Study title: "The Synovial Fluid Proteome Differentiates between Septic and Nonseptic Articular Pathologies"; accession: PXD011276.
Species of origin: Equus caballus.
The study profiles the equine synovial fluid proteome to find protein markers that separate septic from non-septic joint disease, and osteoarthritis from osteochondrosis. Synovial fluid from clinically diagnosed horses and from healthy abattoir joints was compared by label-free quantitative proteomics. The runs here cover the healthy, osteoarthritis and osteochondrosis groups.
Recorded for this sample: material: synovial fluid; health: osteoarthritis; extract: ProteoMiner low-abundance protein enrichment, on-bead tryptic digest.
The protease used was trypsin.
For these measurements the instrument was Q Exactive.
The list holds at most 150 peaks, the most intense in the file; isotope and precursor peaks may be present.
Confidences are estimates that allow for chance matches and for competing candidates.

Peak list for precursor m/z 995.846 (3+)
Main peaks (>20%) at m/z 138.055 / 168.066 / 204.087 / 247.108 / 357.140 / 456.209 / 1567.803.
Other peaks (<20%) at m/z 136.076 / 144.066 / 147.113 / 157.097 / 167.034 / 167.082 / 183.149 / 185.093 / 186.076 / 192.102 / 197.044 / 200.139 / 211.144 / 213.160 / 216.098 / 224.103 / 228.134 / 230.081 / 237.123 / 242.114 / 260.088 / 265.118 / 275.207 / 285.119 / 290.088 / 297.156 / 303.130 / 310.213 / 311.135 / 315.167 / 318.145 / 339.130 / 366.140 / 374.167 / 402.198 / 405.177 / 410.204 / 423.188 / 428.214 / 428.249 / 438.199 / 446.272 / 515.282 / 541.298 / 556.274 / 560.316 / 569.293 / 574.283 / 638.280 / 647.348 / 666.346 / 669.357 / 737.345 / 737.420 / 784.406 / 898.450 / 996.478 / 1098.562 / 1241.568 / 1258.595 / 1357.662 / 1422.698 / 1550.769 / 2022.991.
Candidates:
#1 YTASSQVLLPSGDVPLVC[+57.0215]TVNHSNGNKK: secure
PTMs: carbamidomethylation on C18; Formula: C128H209N37O43S; Matched intensity: 48%; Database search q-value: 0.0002; From protein: Ig mu chain C region (IGHM, A0A3Q2H908); Protein positions: 196-223; Species: Equus caballus; Order taken from the database: Y1-T2, A3-S4, S5-Q6, P10-V14, P15-L16, T19-V20, G25-N26
Peaks accounted for: 147.113 -> y1+, 275.207 -> y2+, 446.272 -> y4+, 560.316 -> y5+, 647.348 -> y6+, 784.406 -> y7+, 898.450 -> y8+, 1098.562 -> y10+, 1258.595 -> y11+, 1357.662 -> y12+, 1567.803 -> y14+, 2022.991 -> y19+, 265.118 -> b2+, 423.188 -> b4+, 638.280 -> b6+, 737.345 -> b7+, 1241.568 -> y11-NH3+, 1550.769 -> y14-NH3+, 247.108 -> b2-H2O+, 318.145 -> b3-H2O+, 405.177 -> b4-H2O+, 237.123 -> a2+, 224.103 -> PSG-H2O internal, 242.114 -> PSG internal, 260.088 -> SGD internal, 285.119 -> SSQ-H2O internal, 297.156 -> SQV-H2O internal, 303.130 -> SSQ internal, 310.213 -> VPL internal, 315.167 -> SQV internal, 357.140 -> PSGD internal, 374.167 -> ASSQ internal, 402.198 -> SSQV internal, 428.249 -> SQVL internal, 456.209 -> PSGDV internal, 136.076 -> immonium Y